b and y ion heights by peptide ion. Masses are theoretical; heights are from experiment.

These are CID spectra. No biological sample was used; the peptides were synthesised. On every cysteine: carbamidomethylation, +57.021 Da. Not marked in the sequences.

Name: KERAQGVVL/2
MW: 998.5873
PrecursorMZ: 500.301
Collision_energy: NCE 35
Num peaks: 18
231.1703 12 y2+
258.1448 2 b2+
307.1745 1 b5++
335.6852 2 b6++
371.7321 2 y7++
385.2194 50 b7++
387.2602 2 y4+
414.2459 2 b3+
434.7536 100 b8++
436.2534 6 y8++
485.2831 6 b4+
515.3188 1 y5+
613.3416 7 b5+
670.3631 5 b6+
742.4570 5 y7+
769.4315 28 b7+
868.4999 5 b8+
871.4996 9 y8+

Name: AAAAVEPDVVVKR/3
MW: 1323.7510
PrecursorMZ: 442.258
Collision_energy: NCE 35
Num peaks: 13
143.0815 12 b2+
201.6448 1 y3++
214.1186 11 b3+
285.1557 11 b4+
300.7132 3 y5++
384.2242 8 b5+
406.7531 7 y7++
471.2744 18 y8++
513.2667 2 b6+
520.8086 84 y9++
556.3271 34 y10++
591.8457 100 y11++
627.3643 4 y12++

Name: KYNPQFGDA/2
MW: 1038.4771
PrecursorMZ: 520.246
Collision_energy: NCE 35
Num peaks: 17
205.0819 6 y2+
262.1034 7 y3+
292.1656 8 b2+
316.1635 3 b5++
389.6978 29 b6++
406.2085 76 b3+
409.1718 29 y4+
418.2085 2 b7++
475.7220 31 b8++
503.2613 16 b4+
537.2303 1 y5+
631.3198 32 b5+
634.2831 100 y6+
748.3260 7 y7+
778.3882 25 b6+
835.4097 8 b7+
950.4366 7 b8+

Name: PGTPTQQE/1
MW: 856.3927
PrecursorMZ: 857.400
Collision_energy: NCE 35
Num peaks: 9
353.1819 1 b4+
404.1776 5 y3+
454.2296 3 b5+
505.2253 2 y4+
582.2882 23 b6+
602.2780 100 y5+
703.3257 21 y6+
710.3468 28 b7+
760.3472 2 y7+

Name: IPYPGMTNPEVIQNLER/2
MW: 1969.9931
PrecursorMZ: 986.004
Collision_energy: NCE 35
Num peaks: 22
374.2074 3 b3+
417.2456 1 y3+
531.2885 4 y4+
549.3011 1 y9++
659.3221 10 b6+
760.3698 2 b7+
772.4312 14 y6+
799.4037 100 y14++
871.4996 8 y7+
874.4128 11 b8+
880.9354 20 y15++
929.4618 18 y16++
1000.5422 2 y8+
1097.5950 52 y9+
1100.5081 3 b10+
1199.5765 3 b11+
1211.6378 14 y10+
1312.6606 19 b12+
1443.7261 3 y12+
1500.7476 5 y13+
1597.8003 20 y14+
1760.8636 6 y15+

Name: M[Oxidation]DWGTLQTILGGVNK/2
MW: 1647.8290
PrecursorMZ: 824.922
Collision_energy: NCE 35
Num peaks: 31
261.1557 12 y2+
263.0696 7 b2+
360.2242 5 y3+
401.2451 1 y8++
417.2456 19 y4+
449.1489 28 b3+
474.2671 85 y5+
506.1704 8 b4+
521.8164 1 y10++
572.3402 2 y11++
587.3511 100 y6+
600.8510 1 y12++
607.2181 15 b5+
693.8906 38 y13++
700.4352 30 y7+
720.3021 29 b6+
801.4828 75 y8+
848.3607 18 b7+
929.5414 65 y9+
949.4084 13 b8+
1042.6255 44 y10+
1062.4924 32 b9+
1143.6732 23 y11+
1175.5765 39 b10+
1200.6947 76 y12+
1232.5980 7 b11+
1289.6195 3 b12+
1386.7739 16 y13+
1388.6879 17 b13+
1501.8009 2 y14+
1502.7308 11 b14+

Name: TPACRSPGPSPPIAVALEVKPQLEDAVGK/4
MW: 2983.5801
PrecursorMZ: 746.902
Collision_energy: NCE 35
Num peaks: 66
337.1580 1 b6++
366.2003 1 y7++
374.2398 4 y4+
385.6843 1 b7++
414.1951 2 b8++
462.7214 3 b9++
478.7560 5 y9++
489.2667 3 y5+
506.2375 6 b10++
532.6383 2 y15+++
542.8035 7 y10++
554.7639 5 b11++
586.2766 3 b5+
592.3377 8 y11++
594.0120 4 y17+++
603.2902 4 b12++
618.3093 4 y6+
626.3629 5 y18+++
656.8590 5 y12++
658.7139 100 y19+++
659.8323 16 b13++
673.3086 9 b6+
677.0348 5 b20+++
687.7245 4 y20+++
695.3508 14 b14++
709.3857 10 b21+++
713.4010 14 y13++
720.0754 10 y21+++
731.3934 13 y7+
739.0826 5 y22+++
770.3614 1 b7+
771.4335 9 y23+++
780.4036 13 b16++
789.7666 3 b23+++
798.4538 10 y15++
800.4442 5 y24+++
827.3829 10 b8+
832.7808 2 b24+++
833.9724 20 y16++
836.9456 9 b17++
852.4779 12 y25+++
859.4520 3 y8+
871.1231 6 b25+++
890.5144 8 y17++
894.8022 3 b26+++
901.4669 13 b18++
905.8215 30 y26+++
924.4356 5 b9+
929.5005 37 y27+++
939.0408 42 y18++
946.8322 5 b28+++
951.0011 12 b19++
956.5048 29 y9+
961.8514 2 y28+++
987.5671 42 y19++
1011.4677 18 b10+
1015.0486 7 b20++
1031.0831 9 y20++
1063.5750 2 b21++
1079.6095 4 y21++
1084.5997 5 y10+
1108.5204 4 b11+
1156.6466 2 y23++
1183.6681 2 y11+
1248.6676 1 b24++
1341.6996 2 b26++

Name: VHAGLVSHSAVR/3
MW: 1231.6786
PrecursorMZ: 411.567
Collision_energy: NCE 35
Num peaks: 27
175.1190 3 y1+
183.1002 3 b4++
237.1346 39 b2+
239.6423 1 b5++
274.1874 1 y2+
285.1613 8 y5++
308.1717 8 b3+
328.6774 7 y6++
332.6925 3 b7++
345.2245 6 y3+
365.1932 3 b4+
378.2116 83 y7++
401.2219 13 b8++
432.2565 15 y4+
434.7536 3 y8++
444.7379 4 b9++
463.2643 22 y9++
478.2773 8 b5+
480.2565 3 b10++
498.7829 100 y10++
529.7907 3 b11++
567.3123 10 y11++
569.3154 7 y5+
577.3456 5 b6+
656.3475 6 y6+
664.3777 2 b7+
755.4158 1 y7+

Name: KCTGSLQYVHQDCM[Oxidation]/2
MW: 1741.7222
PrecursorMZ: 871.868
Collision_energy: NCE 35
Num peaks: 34
289.1329 2 b2+
326.0839 15 y2+
388.1920 2 b7++
390.1806 1 b3+
441.1108 6 y3+
447.2020 2 b4+
519.2579 1 b9++
534.2341 5 b5+
569.1694 13 y4+
587.7873 10 b10++
605.2550 2 y9++
647.3181 12 b6+
648.7710 5 y10++
651.8166 14 b11++
677.2817 2 y11++
706.2283 100 y5+
709.3301 30 b12++
775.3767 35 b7+
789.3454 53 b13++
805.2968 38 y6+
807.8209 39 y13++
938.4400 25 b8+
968.3600 38 y7+
1037.5084 87 b9+
1096.4187 12 y8+
1174.5674 53 b10+
1209.5027 7 y9+
1296.5348 5 y10+
1302.6260 22 b11+
1353.5562 10 y11+
1417.6528 29 b12+
1454.6039 12 y12+
1577.6835 1 b13+
1614.6345 5 y13+

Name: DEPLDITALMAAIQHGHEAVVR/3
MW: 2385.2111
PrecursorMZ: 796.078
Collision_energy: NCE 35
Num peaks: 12
608.8309 4 y11++
644.3495 7 y12++
683.3246 7 b6+
710.3944 11 y6+
766.4117 15 y14++
767.4158 7 y7+
784.3723 19 b7+
852.4541 41 y16++
908.9962 22 y17++
966.5096 37 y18++
1023.0516 15 y19++
1071.5780 100 y20++

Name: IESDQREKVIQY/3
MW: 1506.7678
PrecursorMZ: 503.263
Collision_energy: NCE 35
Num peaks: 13
182.0812 8 y1+
243.1339 21 b2+
310.1397 2 y2+
423.2238 1 y3+
445.1929 17 b4+
468.2691 2 y7++
532.2984 100 y8++
543.2829 7 b9++
589.8118 3 y9++
599.8250 7 b10++
633.3279 90 y10++
663.8542 31 b11++
697.8492 30 y11++

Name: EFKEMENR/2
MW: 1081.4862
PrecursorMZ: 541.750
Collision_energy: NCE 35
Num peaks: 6
289.1619 50 y2+
403.6949 50 y6++
477.2291 100 y7++
549.2449 33 y4+
678.2875 50 y5+
794.3389 17 b6+

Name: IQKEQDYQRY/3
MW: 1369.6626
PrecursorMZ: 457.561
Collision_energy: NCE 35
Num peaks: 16
182.0812 2 y1+
242.1499 7 b2+
315.1557 2 y4++
338.1823 3 y2+
371.6901 5 b6++
372.6692 2 y5++
436.6985 1 y6++
466.2408 10 y3+
499.2875 1 b4+
501.2198 2 y7++
565.2673 100 y8++
595.3016 1 b9++
629.3042 85 y4+
742.3730 1 b6+
744.3311 3 y5+
1001.4323 1 y7+